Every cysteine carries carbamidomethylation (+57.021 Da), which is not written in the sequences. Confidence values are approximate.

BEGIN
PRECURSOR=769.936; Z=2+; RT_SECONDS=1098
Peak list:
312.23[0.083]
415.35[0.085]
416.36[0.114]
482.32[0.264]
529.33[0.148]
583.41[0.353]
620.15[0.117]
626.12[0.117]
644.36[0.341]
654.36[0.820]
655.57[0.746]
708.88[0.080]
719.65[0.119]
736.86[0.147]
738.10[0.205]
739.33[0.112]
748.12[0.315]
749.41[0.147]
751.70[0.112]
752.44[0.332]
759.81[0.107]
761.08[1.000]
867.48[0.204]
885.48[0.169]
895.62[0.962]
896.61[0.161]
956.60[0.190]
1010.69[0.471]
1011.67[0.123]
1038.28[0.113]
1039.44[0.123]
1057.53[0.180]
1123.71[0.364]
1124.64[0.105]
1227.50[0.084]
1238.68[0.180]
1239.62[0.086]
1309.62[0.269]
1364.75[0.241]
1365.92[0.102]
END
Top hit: TKADIDKLATGLHR - 99%
Mods: none
Theoretical neutral mass: 1537.8576 Da
Explained intensity: 73%
Backbone bonds with an ion: 11 of 13
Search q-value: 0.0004
Precursor neutral mass: 1537.857 Da
Order taken from the database: K7-L8, G11-L12
Peaks accounted for: 312.23 is y2 | 482.32 is y4 | 583.41 is y5 | 654.36 is y6 | 895.62 is y8 | 1010.69 is y9 | 1123.71 is y10 | 1238.68 is y11 | 620.15 is y11^2 | 1309.62 is y12 | 719.65 is y13^2 | 416.36 is b4 | 529.33 is b5 | 644.36 is b6 | 885.48 is b8 | 956.60 is b9 | 1057.53 is b10 | 1364.75 is b13 | 749.41 is y7-18 | 867.48 is b8-18 | 761.08 is p-18^2 | 896.61 is y8 13C | 1011.67 is y9 13C | 1124.64 is y10 13C | 1239.62 is y11 13C | 1365.92 is b13 13C

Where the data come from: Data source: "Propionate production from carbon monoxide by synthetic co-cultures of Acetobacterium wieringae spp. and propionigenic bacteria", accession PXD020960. The study's record names Acetobacterium wieringae and Anaerotignum neopropionicum DSM 3847. The sample: strain: Acetobacterium wieringae strain JM + Anaerotignum neopropionicum DSM 3847; material: cell pellet; treatment: carbon monoxide with 20 mM acetate; medium: basal medium with 1 mM formate, 0.1 g/L yeast extract, 20 mM acetate, CO/N2/CO2 (50:30:20) headspace; time: day 4; extract: SDS lysate, in-gel trypsin digest; fraction: gel slice 2. Protease used: trypsin. Data were collected with CID fragmentation on LTQ Orbitrap. Fragment tolerance: 0.5 m/z.